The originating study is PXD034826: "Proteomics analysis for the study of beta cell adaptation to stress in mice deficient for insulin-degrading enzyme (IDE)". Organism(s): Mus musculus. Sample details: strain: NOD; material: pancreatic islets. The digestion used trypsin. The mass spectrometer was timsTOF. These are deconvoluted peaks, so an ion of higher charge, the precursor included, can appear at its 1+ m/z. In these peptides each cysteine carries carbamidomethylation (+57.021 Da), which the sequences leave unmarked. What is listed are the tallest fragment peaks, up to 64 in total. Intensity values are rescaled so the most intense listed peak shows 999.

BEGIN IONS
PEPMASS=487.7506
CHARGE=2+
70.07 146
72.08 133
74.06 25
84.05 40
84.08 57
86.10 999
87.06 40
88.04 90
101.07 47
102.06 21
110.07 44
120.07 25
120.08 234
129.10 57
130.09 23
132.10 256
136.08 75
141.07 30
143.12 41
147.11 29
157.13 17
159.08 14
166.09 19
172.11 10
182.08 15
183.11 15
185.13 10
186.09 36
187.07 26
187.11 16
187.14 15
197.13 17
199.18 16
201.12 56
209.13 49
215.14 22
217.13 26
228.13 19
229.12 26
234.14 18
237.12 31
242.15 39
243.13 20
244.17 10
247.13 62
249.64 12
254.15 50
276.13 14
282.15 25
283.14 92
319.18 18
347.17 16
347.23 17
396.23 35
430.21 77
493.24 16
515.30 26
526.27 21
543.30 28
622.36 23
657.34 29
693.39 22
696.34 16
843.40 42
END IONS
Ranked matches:
- FPGQLNADL | 0.98
Calculated mass: 973.4869 Da
Bonds covered: 5 of 8
Observed mass: 973.487 Da
Peptide ends: one end was not made by the enzyme
Peak assignments: y1+ 132.10; y2+ 247.13; b4+ 430.21; b5+ 543.30; b6+ 657.34; b8+ 843.40; y2-H2O+ 229.12; b5-NH3+ 526.27; a2+ 217.13; a5+ 515.30; int(AD-CO) 159.08; int(GQ) 186.09; int(AD) 187.07; int(LN) 228.13; int(QL) 242.15; int(PGQ) 283.14; int(PGQL) 396.23; imm. P 70.07; imm. Q-NH3 84.05; imm. L/I 86.10; imm. N 87.06; imm. D 88.04; imm. Q 101.07; imm. F 120.08